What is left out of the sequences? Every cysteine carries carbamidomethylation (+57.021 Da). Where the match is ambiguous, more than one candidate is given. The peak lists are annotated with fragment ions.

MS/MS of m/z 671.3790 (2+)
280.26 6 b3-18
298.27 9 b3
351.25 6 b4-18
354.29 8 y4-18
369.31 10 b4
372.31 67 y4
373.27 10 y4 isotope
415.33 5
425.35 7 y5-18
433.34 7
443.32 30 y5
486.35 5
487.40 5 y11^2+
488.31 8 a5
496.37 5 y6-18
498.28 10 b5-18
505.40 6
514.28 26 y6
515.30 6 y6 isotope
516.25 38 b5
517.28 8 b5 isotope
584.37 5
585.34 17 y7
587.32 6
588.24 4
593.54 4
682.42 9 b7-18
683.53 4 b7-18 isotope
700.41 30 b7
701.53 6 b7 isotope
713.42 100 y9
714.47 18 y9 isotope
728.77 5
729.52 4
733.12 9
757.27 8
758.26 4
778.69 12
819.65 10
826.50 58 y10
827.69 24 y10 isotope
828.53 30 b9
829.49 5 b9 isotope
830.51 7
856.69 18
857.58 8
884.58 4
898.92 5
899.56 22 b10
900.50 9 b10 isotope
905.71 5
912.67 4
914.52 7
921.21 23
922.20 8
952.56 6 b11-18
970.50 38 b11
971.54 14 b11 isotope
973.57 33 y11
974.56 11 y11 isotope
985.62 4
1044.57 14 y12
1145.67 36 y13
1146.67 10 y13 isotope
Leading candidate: PVTAFIAGAAAPAGK
Match probability: 0.99
Modifications: none | Matched intensity: 80% | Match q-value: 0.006 | Protein: Succinate--CoA ligase [ADP-forming] subunit alpha (sucD, A0A1Z3N3Y4) | Species: Bdellovibrio bacteriovorus | Stretches of unproven order: P1-V2, P12-K15

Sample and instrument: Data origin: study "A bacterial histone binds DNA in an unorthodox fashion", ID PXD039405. Cleaved with trypsin. Fragmented using CID. Fragment tolerance: 0.5 m/z.